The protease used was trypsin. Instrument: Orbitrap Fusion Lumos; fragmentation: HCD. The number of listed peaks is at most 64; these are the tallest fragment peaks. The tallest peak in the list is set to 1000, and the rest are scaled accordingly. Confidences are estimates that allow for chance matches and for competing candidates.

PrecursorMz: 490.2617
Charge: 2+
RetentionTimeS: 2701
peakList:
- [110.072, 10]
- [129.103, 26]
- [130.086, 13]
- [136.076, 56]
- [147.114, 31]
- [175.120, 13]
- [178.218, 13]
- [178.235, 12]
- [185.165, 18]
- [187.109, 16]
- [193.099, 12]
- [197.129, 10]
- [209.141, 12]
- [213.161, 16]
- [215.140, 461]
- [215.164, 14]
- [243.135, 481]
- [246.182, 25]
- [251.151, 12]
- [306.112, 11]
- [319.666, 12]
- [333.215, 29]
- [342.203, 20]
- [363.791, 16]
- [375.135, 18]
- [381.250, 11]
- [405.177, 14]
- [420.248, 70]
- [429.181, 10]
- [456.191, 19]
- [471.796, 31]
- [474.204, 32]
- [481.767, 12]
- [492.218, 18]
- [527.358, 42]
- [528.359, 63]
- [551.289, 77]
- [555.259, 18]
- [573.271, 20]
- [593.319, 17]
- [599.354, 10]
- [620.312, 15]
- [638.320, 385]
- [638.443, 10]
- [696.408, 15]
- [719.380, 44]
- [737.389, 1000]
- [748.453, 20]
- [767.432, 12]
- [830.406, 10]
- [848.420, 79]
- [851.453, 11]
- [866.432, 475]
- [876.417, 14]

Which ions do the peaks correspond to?
y1 +K: 147.114
y2 +V: 246.182
y3 +S: 333.215
y4 +S: 420.248
y5 +M: 551.289
y6 +S: 638.320
y6^2+: 319.666
y7 +V: 737.389
y8 +E: 866.432
b2 +IE: 243.135
b3 +V: 342.203
y1-H2O: 129.103
y1-NH3: 130.086
y6-H2O: 620.312
y7-H2O: 719.380
y8-H2O: 848.420
a2: 215.140
internal VS: 187.109
internal SMS: 306.112

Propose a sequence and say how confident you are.
  IEVSMSSVK: 99%